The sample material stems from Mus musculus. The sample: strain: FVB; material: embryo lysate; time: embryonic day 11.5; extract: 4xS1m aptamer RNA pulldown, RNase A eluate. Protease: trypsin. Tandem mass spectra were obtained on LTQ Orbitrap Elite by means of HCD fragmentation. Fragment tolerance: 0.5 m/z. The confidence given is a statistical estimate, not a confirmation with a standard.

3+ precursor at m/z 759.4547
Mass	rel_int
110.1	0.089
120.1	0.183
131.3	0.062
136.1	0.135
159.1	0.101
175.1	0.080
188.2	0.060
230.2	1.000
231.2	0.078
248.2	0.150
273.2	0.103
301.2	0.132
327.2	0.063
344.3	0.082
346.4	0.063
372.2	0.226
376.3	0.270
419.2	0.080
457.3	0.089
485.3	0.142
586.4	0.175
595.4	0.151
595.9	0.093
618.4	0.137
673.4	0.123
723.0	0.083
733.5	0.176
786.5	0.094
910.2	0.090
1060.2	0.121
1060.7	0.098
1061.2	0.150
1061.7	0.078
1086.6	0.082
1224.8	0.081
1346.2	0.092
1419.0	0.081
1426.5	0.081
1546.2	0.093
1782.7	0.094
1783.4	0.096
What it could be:
#1 [TMT6plex]-AAITSIWDK[TMT6plex]VDLEK[TMT6plex] 0.99
Mods: a TMT 6/10/11-plex tag on the N-terminus, a TMT 6/10/11-plex tag on K9 and a TMT 6/10/11-plex tag on K14; Share of listed intensity explained: 38%; Order not fixed by the main ion series: W7-D8, L12-E13
Interpreted peaks:
mz,ion
159.1,imm. W
273.2,a1
301.2,b1
344.3,a2
372.2,b2
376.3,y1
457.3,a3
485.3,b3
586.4,b4
595.4,y6++
618.4,y3
673.4,b5
723.0,b9++
733.5,y4
786.5,b6